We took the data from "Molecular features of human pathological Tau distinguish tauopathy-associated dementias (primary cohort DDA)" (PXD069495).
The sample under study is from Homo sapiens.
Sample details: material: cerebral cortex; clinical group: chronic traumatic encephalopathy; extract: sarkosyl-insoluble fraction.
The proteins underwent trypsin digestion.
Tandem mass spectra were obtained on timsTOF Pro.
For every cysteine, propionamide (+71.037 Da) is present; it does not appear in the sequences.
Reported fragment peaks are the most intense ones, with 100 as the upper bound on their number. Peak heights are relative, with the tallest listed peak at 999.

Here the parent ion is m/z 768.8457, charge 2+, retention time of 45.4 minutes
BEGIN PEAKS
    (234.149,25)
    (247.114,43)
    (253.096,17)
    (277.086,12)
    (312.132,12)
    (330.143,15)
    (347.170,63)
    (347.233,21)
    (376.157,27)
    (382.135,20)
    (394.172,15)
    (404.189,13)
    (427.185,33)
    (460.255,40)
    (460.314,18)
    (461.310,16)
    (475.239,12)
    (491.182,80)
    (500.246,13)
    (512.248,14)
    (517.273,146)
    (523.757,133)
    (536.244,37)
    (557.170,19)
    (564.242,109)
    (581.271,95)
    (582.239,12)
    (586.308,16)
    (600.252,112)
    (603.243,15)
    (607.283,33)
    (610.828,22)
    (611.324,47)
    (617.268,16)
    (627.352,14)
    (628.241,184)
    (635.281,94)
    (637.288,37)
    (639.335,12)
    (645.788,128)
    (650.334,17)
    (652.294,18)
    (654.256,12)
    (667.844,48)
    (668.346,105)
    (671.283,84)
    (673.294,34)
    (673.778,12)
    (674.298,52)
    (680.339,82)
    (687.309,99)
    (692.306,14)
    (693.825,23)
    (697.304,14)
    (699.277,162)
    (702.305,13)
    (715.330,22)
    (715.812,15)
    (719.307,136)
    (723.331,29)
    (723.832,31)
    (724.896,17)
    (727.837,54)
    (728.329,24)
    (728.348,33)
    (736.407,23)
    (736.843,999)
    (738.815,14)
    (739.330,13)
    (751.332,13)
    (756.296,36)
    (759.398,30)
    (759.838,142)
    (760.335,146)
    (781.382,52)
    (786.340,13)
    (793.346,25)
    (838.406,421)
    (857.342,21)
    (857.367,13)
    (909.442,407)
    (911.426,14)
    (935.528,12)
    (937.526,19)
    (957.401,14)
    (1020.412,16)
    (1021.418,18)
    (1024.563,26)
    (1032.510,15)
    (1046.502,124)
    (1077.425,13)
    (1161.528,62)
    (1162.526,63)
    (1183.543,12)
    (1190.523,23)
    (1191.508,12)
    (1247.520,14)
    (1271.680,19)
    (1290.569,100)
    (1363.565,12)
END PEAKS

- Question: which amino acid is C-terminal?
  Arginine [R].

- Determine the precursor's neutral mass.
  1535.677 Da = 2 × (m/z − 1.00728).

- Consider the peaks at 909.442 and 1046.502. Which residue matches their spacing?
  Observed 137.060, residue mass 137.059, matched to histidine (H).

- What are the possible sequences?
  {"VM(ox)EDHAGTYGLGDR": "very high"}

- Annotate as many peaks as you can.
  247.114 is b2, 277.086 is internal M(ox)E, 330.143 is y3-NH3, 347.170 is y3, 376.157 is b3, 382.135 is internal EDH, 427.185 is b4-CH4SO, 460.255 is y4, 491.182 is b4, 500.246 is y5-NH3, 517.273 is y5, 523.757 is y10(2+), 564.242 is b5-CH4SO, 581.271 is y11(2+), 628.241 is b5, 635.281 is b6-CH4SO, 645.788 is y12(2+), 671.283 is a6, 680.339 is y6, 687.309 is y13-CH4SO(2+), 699.277 is b6, 719.307 is y13(2+), 736.843 is p-CH4SO(2+), 756.296 is b7, 759.838 is p-H2O(2+), 760.335 is p-NH3(2+), 781.382 is y7, 793.346 is b8-CH4SO, 838.406 is y8, 857.342 is b8, 909.442 is y9, 1020.412 is b9, 1021.418 is b9 M+1, 1046.502 is y10, 1077.425 is b10, 1161.528 is y11, 1162.526 is a11, 1183.543 is b12-CH4SO, 1190.523 is b11, 1247.520 is b12, 1290.569 is y12